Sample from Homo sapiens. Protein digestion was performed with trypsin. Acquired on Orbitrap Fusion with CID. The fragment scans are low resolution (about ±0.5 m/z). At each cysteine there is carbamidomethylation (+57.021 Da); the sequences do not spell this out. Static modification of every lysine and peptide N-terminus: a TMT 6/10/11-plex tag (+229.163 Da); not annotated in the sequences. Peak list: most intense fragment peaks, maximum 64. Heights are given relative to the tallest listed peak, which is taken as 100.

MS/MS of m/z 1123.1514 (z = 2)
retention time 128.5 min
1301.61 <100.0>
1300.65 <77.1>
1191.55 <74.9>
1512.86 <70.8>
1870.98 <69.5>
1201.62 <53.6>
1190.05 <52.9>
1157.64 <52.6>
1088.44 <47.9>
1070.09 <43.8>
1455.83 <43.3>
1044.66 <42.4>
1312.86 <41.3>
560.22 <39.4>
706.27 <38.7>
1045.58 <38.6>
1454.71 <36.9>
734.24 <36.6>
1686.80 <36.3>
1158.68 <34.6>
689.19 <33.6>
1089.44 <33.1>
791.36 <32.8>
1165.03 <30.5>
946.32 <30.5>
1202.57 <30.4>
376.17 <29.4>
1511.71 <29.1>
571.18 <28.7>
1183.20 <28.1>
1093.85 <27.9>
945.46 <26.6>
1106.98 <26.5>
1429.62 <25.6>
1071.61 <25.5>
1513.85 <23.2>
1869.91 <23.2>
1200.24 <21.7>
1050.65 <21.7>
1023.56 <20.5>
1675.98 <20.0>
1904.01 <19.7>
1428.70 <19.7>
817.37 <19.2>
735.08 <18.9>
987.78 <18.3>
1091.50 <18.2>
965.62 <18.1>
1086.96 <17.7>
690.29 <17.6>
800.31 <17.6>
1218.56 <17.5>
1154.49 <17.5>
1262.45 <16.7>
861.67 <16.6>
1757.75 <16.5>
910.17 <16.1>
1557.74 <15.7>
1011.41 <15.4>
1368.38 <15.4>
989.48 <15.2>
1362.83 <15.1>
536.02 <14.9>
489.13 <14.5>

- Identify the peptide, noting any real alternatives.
    LGGNYGPTVLVQQEALK | confident

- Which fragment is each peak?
  y1 376.17, y2 489.13, y3 560.22, b4 571.18, y4 689.19, y4 iso1 690.29, a5 706.27, b5 734.24, b5 iso1 735.08, b6 791.36, y5-NH3 800.31, y5 817.37, y6 945.46, b8 989.48, y7 1044.66, b9 1088.44, b9 iso1 1089.44, y8 1157.64, y8 iso1 1158.68, b10 1201.62, b10 iso1 1202.57, b11 1300.65, b12 1428.70, y11 1454.71, y12 1511.71, b16 1869.91

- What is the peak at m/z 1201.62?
  The m/z 1201.62 peak is b10, meaning the first 10 residues (LGGNYGPTVL), charge 1+.

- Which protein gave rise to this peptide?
  Branched-chain-amino-acid aminotransferase, mitochondrial (BCAT2, O15382), residues 230 to 246.

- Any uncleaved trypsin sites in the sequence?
  No site was missed.

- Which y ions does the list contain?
  y1, y2, y3, y4, y5, y6, y7, y8, y11 and y12.